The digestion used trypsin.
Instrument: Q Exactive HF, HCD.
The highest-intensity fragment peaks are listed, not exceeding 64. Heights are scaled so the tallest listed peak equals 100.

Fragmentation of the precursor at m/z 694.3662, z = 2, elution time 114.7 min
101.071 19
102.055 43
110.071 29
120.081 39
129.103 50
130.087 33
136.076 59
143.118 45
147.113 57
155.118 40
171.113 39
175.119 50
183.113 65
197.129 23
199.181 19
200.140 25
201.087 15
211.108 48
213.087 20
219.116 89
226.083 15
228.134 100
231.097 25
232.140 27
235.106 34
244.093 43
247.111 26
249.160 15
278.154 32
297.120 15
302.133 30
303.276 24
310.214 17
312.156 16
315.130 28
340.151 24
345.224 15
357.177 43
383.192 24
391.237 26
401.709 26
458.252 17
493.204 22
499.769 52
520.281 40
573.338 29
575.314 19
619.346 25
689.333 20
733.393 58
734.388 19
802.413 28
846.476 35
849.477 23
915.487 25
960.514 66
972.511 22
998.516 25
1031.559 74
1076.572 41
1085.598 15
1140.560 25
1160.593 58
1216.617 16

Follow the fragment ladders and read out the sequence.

Precursor at m/z 694.3662 and 2+, hence neutral mass 1386.718 Da.

y ions read from the C-terminal end; the starting point is water plus a proton (19.018):
y1 147.113: +128.095 = K
y2 278.154: +131.041 = M
y3 391.237: +113.083 = L/I
y4 520.281: +129.044 = E
y5 619.346: +99.065 = V
y6 733.393: +114.047 = N
y7 846.476: +113.083 = L/I
y8 960.514: +114.038 = N
y9 1031.559: +71.045 = A
y10 1160.593: +129.034 = E
From the last y ion to the intact peptide (MH+): 227.13 = a mass that would fit A + R, or L/I + N, or Q + V

Take a proton (1.007) as the start and read the b series from the N-terminus:
b2 228.134: +227.127 = a mass that would fit A + R, or L/I + N, or Q + V
b3 357.177: +129.043 = E

Sequence with mass gaps: (227.127 Da)EANLNVELMK. Leu and Ile weigh the same, so both are written L.

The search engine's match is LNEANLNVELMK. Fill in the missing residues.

227.127: LN, 227.127 by calculation
The peptide's calculated mass is 1386.718 Da.

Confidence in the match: 99%
What each peak is:
m/z 102.055: E immonium
m/z 129.103: y1-H2O
m/z 130.087: y1-NH3
m/z 147.113: y1
m/z 200.140: a2
m/z 211.108: b2-NH3
m/z 228.134: b2
m/z 278.154: y2
m/z 297.120: internal-NEA-H2O
m/z 315.130: internal-NEA
m/z 340.151: b3-NH3
m/z 357.177: b3
m/z 391.237: y3
m/z 520.281: y4
m/z 619.346: y5
m/z 733.393: y6
m/z 846.476: y7
m/z 960.514: y8
m/z 1031.559: y9
m/z 1160.593: y10